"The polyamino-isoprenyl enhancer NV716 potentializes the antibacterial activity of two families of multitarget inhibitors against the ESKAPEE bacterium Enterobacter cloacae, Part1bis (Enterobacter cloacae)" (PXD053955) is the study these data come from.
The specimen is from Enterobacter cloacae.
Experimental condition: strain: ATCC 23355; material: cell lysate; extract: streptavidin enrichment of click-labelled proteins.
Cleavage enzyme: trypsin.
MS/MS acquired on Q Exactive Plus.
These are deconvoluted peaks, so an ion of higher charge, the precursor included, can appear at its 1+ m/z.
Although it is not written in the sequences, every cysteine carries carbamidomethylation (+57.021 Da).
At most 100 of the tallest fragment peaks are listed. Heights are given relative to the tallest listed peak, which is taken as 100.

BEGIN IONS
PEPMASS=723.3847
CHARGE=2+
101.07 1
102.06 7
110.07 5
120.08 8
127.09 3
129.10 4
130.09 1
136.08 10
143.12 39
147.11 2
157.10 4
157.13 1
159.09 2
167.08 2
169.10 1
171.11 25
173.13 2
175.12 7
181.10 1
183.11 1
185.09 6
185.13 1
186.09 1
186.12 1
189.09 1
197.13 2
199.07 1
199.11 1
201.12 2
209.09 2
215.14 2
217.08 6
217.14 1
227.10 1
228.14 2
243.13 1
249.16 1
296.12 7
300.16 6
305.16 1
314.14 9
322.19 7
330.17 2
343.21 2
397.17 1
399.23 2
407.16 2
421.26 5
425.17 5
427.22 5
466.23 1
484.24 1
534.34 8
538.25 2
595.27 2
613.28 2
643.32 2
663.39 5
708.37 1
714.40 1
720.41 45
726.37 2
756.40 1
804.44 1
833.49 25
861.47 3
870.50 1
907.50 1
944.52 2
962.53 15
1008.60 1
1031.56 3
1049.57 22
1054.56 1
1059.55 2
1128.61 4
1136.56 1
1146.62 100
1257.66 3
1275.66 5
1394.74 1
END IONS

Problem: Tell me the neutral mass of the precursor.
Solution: Neutral mass: 1444.755 Da; formula: (m/z − 1.00728) × 2.

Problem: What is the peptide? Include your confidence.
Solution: GIEPSELGELVFR
How sure: confident, 99%

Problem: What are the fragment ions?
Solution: 175.12 -> y1, 322.19 -> y2, 421.26 -> y3, 534.34 -> y4, 663.39 -> y5, 720.41 -> y6, 833.49 -> y7, 962.53 -> y8, 1049.57 -> y9, 1146.62 -> y10, 1275.66 -> y11, 171.11 -> b2, 300.16 -> b3, 484.24 -> b5, 613.28 -> b6, 726.37 -> b7, 305.16 -> y2-NH3, 944.52 -> y8-H2O, 1031.56 -> y9-H2O, 1128.61 -> y10-H2O, 1257.66 -> y11-H2O, 466.23 -> b5-H2O, 595.27 -> b6-H2O, 143.12 -> a2, 157.10 -> int PS-CO, 167.08 -> int PS-H2O, 185.09 -> int PS, 189.09 -> int SE-CO, 199.07 -> int SE-H2O, 199.11 -> int EP-CO, 209.09 -> int EP-H2O, 215.14 -> int IE-CO, 217.08 -> int SE, 227.10 -> int EP, 243.13 -> int IE, 296.12 -> int EPS-H2O, 314.14 -> int EPS, 330.17 -> int SEL, 399.23 -> int GELV, 427.22 -> int IEPS, 102.06 -> imm. E, 120.08 -> imm. F

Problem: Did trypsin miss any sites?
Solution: No.

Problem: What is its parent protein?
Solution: Transcriptional activator protein NhaR (DM877_07275, A0A4Q2E9Y7), residues 57 to 69 (other genes whose proteins hold it: 6).

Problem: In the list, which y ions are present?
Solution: y1, y2, y3, y4, y5, y6, y7, y8, y9, y10 and y11.

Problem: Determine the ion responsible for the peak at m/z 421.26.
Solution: Peak at m/z 421.26, assigned y3: the last 3 residues (VFR), charge 1+.